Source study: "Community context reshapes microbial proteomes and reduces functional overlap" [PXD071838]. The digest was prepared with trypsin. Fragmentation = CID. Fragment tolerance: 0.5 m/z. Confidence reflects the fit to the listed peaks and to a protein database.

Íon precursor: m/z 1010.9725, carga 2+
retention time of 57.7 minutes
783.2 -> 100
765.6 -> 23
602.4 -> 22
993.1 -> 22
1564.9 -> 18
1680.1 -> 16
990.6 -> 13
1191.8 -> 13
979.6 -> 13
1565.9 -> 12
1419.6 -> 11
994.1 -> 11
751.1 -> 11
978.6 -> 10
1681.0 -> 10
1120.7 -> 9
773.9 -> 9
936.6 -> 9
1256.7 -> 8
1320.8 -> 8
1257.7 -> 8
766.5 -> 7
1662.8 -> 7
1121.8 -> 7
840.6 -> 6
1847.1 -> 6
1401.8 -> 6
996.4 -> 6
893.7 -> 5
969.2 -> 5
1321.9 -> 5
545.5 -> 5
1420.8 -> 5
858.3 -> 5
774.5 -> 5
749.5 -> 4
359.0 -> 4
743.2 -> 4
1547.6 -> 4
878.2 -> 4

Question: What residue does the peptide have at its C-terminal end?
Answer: R (arginine).

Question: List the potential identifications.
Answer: GNAVDPM[+15.9949]EALNQYGADAIR
Probability correct: 0.99

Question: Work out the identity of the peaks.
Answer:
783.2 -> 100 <y(14)++>
765.6 -> 23 <y(7)>
602.4 -> 22 <y(6)>
993.1 -> 22 <unassigned>
1564.9 -> 18 <y(14)>
1680.1 -> 16 <y(15)>
990.6 -> 13 <y(9)-NH3>
1191.8 -> 13 <y(11)>
979.6 -> 13 <unassigned>
1565.9 -> 12 <y(14) isotope>
1419.6 -> 11 <b(13)>
994.1 -> 11 <unassigned>
751.1 -> 11 <unassigned>
978.6 -> 10 <unassigned>
1681.0 -> 10 <y(15) isotope>
1120.7 -> 9 <y(10)>
773.9 -> 9 <y(14)-H2O++>
936.6 -> 9 <unassigned>
1256.7 -> 8 <b(12)>
1320.8 -> 8 <y(12)>
1257.7 -> 8 <b(12) isotope>
766.5 -> 7 <y(7) isotope>
1662.8 -> 7 <b(16)>
1121.8 -> 7 <y(10) isotope>
840.6 -> 6 <y(15)++>
1847.1 -> 6 <b(18)>
1401.8 -> 6 <b(13)-H2O>
996.4 -> 6 <unassigned>
893.7 -> 5 <y(8)>
969.2 -> 5 <unassigned>
1321.9 -> 5 <y(12) isotope>
545.5 -> 5 <y(5)>
1420.8 -> 5 <b(13) isotope>
858.3 -> 5 <unassigned>
774.5 -> 5 <unassigned>
749.5 -> 4 <unassigned>
359.0 -> 4 <unassigned>
743.2 -> 4 <unassigned>
1547.6 -> 4 <unassigned>
878.2 -> 4 <unassigned>

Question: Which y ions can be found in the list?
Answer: y5, y6, y7, y8, y10, y11, y12, y14 and y15.

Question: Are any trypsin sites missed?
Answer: No site was missed.

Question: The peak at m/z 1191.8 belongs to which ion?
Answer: The identity of the m/z 1191.8 peak is y(11): the last 11 residues (ALNQYGADAIR), charge 1+.